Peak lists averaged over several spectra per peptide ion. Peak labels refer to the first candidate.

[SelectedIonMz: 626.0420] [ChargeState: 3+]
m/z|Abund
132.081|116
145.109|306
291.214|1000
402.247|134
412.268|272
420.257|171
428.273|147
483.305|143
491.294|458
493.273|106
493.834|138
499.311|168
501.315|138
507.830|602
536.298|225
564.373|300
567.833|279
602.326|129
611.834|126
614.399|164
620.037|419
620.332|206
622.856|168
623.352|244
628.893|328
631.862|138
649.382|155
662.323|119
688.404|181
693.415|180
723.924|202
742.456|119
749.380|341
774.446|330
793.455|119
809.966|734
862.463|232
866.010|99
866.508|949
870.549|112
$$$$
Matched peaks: 291.21 = y1 +K[iTRAQ4plex] | 420.26 = y2 +E | 491.29 = y3 +A | 620.33 = y4 +E | 749.38 = y5 +E | 862.46 = y6 +L | 567.83 = y7^2 +K[iTRAQ4plex] | 631.86 = y8^2 +Q | 688.40 = y9^2 +L | 723.92 = y10^2 +A | 774.45 = y11^2 +T | 809.97 = y12^2 +A | 501.32 = b4 | 614.40 = b5 +L | 742.46 = b6 +Q | 507.83 = b7^2 +K[iTRAQ4plex] | 564.37 = b8^2 +L | 628.89 = b9^2 +E | 693.42 = b10^2 +E | 793.46 = b12^2 +AE | 402.25 = y2-H2O | 602.33 = y4-H2O | 622.86 = y8-H2O^2 | 623.35 = y8-NH3^2 | 412.27 = b3-H2O | 483.31 = b4-H2O | 620.04 = prec-H2O^3 | 145.11 = whole tag
Interpretation: [iTRAQ4plex]-LATALQK[iTRAQ4plex]LEEAEK[iTRAQ4plex], 99%
Mods: an iTRAQ 4-plex tag on the N-terminus, an iTRAQ 4-plex tag on K7 and an iTRAQ 4-plex tag on K13

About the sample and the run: Sample species: Plasmodium falciparum. Peptides were fragmented with HCD.